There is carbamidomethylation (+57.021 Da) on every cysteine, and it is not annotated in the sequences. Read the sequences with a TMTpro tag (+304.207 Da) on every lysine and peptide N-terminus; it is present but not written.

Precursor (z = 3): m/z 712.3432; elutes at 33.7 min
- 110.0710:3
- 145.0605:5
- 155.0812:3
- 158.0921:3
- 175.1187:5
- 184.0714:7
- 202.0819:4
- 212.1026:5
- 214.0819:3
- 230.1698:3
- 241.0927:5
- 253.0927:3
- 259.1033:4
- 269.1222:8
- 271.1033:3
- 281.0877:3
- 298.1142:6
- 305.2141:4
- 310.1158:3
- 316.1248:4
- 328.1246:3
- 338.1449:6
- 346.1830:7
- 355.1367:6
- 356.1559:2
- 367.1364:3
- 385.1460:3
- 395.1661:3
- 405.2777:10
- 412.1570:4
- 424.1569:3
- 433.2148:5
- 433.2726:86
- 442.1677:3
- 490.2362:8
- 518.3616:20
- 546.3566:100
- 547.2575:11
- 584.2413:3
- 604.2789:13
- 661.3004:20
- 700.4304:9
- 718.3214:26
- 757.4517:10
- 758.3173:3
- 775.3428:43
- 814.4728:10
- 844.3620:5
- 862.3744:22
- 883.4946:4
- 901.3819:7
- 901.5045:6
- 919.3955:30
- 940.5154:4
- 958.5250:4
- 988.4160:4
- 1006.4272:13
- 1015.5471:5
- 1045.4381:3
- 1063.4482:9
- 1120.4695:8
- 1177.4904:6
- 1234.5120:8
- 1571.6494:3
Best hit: QIPGGGSGGGGSGSGGGGGGSGGGR
Reliability: 0.99
Next best: none close
PTMs: only the fixed ones
Formula: C76[13C]7H136N30[15N]2O34
Calculated monoisotopic mass: 2134.0072 Da
Share of listed intensity explained: 89%
Bond coverage: 21 of 24
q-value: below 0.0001
Species: Mus musculus
Neutral mass: 2134.008 Da
Residues the ladder does not order: P3-G4
Matched peaks: [(546.3566, "b_2+"), (433.2726, "b_1+"), (775.3428, "y_11+"), (919.3955, "y_13+"), (718.3214, "y_10+"), (862.3744, "y_12+"), (518.3616, "a_2+"), (661.3004, "y_9+"), (1006.4272, "y_14+"), (604.2789, "y_8+"), (547.2575, "y_7+"), (814.4728, "b_6+"), (757.4517, "b_5+"), (405.2777, "a_1+"), (700.4304, "b_4+"), (1063.4482, "y_15+"), (269.1222, "int PGGG"), (1234.5120, "y_18+"), (1120.4695, "y_16+"), (490.2362, "y_6+"), (346.1830, "y_4+"), (901.3819, "y_13-H2O+"), (184.0714, "int GGS-H2O"), (1177.4904, "y_17+"), (901.5045, "b_7+"), (1015.5471, "b_9+"), (844.3620, "y_12-H2O+"), (212.1026, "int PGG"), (433.2148, "y_5+"), (145.0605, "int GS"), (175.1187, "y_1+"), (202.0819, "int GGS"), (259.1033, "int GGGS"), (958.5250, "b_8+"), (940.5154, "b_8-H2O+"), (988.4160, "y_14-H2O+"), (305.2141, "whole tag"), (883.4946, "b_7-H2O+"), (1045.4381, "y_15-H2O+"), (758.3173, "y_11-NH3+"), (155.0812, "int PG"), (158.0921, "y_1-NH3+"), (1571.6494, "y_23-H2O+"), (356.1559, "int PGGGS")]

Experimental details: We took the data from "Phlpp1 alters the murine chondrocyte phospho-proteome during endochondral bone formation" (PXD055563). The sample under study is from Mus musculus. Conditions of this sample: material: chondrocytes; extract: total protein (unenriched); fraction: 09. Peptides were generated by digestion with trypsin. Mass spectrometer used: Orbitrap Fusion Lumos.